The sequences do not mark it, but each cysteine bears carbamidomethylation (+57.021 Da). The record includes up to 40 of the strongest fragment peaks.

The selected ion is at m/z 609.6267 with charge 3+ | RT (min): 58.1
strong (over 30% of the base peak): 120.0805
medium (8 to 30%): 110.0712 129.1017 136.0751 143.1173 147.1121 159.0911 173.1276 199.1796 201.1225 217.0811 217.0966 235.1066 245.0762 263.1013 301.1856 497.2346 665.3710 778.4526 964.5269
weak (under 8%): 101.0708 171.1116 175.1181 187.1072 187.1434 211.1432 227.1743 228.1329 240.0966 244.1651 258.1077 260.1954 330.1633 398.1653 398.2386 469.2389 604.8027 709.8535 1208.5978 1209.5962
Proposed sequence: FDEQVDEWLHQVGPK
P(correct): 99%
Elemental formula: C83H119N21O26; Precursor error: -2.9 ppm; Explained intensity: 68%; From protein: Hsc70-interacting protein-like isoform X1 (LOC116288312, A0A6P8H644); Protein positions: 223-237; Precursor neutral mass: 1825.858 Da; Specificity: one end was not made by the enzyme; Order taken from the database: F1-D2, E3-V5, D6-E7, H10-V12
Annotated peaks: 101.0708 = immonium Q, 110.0712 = immonium H, 120.0805 = immonium F, 129.1017 = y1-H2O+, 147.1121 = y1+, 159.0911 = immonium W, 217.0811 = internal DE-CO, 228.1329 = internal QV, 235.1066 = a2+, 240.0966 = internal EQ-H2O, 244.1651 = y2+, 245.0762 = internal DE, 258.1077 = internal EQ, 263.1013 = b2+, 301.1856 = y3+, 604.8027 = y10++, 665.3710 = y6+, 709.8535 = y12-NH3++, 778.4526 = y7+, 964.5269 = y8+, 1208.5978 = y10+, 1209.5962 = y10+ isotope

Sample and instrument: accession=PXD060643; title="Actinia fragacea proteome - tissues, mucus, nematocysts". The sample derives from Actinia fragacea. Sample conditions: extract: SDT buffer protein extract, trypsin digest. Digestion of the proteins employed trypsin. Instrument = Q Exactive HF; fragmentation = HCD.